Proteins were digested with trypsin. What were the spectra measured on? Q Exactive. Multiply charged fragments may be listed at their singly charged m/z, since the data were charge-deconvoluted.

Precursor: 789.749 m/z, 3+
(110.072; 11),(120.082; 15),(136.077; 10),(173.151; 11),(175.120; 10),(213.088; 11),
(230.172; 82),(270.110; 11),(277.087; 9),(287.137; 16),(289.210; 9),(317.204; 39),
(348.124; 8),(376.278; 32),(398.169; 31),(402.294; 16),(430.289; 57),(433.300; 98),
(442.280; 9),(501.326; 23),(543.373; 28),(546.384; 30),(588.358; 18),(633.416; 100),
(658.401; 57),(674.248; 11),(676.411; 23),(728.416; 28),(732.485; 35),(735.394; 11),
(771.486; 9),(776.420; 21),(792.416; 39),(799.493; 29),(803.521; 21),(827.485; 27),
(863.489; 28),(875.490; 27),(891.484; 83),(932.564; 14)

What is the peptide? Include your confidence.
* [TMT6plex]-SLASM[Oxidation]GVPDGQM[Oxidation]EAVSLGK[TMT6plex]: high

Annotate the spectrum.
{"376.278": "y1", "433.300": "y2", "546.384": "y3", "633.416": "y4", "732.485": "y5", "803.521": "y6", "932.564": "y7", "317.204": "b1", "430.289": "b2", "501.326": "b3", "588.358": "b4", "735.394": "b5", "792.416": "b6", "891.484": "b7", "728.416": "b6-CH4SO", "827.485": "b7-CH4SO", "289.210": "a1", "402.294": "a2", "863.489": "a7", "213.088": "int PD", "270.110": "int PDG", "277.087": "int M[Oxidation]E", "348.124": "int M[Oxidation]EA", "398.169": "int PDGQ", "674.248": "int PDGQM[Oxidation]E", "230.172": "cleaved tag"}

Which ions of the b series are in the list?
b1, b2, b3, b4, b5, b6 and b7.

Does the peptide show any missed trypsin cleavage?
No missed sites.

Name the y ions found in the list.
y1, y2, y3, y4, y5, y6 and y7.